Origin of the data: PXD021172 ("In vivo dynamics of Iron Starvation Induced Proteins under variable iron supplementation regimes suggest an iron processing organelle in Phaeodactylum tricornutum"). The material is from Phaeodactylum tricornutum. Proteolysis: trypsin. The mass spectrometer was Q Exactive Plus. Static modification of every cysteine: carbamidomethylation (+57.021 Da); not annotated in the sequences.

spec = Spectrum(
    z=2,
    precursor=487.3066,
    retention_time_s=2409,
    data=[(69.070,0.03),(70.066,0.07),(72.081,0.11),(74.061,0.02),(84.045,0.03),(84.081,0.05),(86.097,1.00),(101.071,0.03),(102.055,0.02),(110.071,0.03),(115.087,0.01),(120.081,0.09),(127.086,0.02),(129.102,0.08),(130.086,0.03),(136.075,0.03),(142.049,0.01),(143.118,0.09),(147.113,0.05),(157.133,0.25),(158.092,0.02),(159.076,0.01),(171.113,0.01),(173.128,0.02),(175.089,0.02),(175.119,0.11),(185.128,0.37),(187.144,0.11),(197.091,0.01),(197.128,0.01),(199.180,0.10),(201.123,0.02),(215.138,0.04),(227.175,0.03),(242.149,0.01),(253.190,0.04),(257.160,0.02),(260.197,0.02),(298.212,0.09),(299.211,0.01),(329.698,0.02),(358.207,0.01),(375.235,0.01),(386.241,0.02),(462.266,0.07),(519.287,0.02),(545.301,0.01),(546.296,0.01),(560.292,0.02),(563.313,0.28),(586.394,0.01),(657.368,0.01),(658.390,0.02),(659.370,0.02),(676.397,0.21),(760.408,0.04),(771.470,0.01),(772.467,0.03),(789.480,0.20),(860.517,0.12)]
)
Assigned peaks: 175.12 is y1+ +R | 375.24 is y3+ +TV | 462.27 is y4+ +S | 563.31 is y5+ +T | 676.40 is y6+ +L | 789.48 is y7+ +L | 860.52 is y8+ +A | 185.13 is b2+ +IA | 298.21 is b3+ +L | 158.09 is y1-NH3+ | 257.16 is y2-NH3+ | 358.21 is y3-NH3+ | 545.30 is y5-H2O+ | 658.39 is y6-H2O+ | 659.37 is y6-NH3+ | 329.70 is y6-H2O++ | 771.47 is y7-H2O+ | 386.24 is y7-H2O++ | 157.13 is a2+ | 173.13 is internal TV-CO | 187.14 is internal LT-CO | 197.13 is internal LT-H2O | 199.18 is internal LL-CO | 201.12 is internal TV | 215.14 is internal LT | 227.18 is internal LL | 72.08 is V immonium | 74.06 is T immonium | 86.10 is L/I immonium
Matches: {"IALLTSTVR": 0.99}
Modified residues: none
Molecular formula: C43H80N12O13
Mass error: +1.9 ppm
Share of listed intensity explained: 78%
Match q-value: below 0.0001
Protein: Beta-adaptin appendage C-terminal subdomain domain-containing protein (AP4beta, B7G374)
Protein positions: 511-519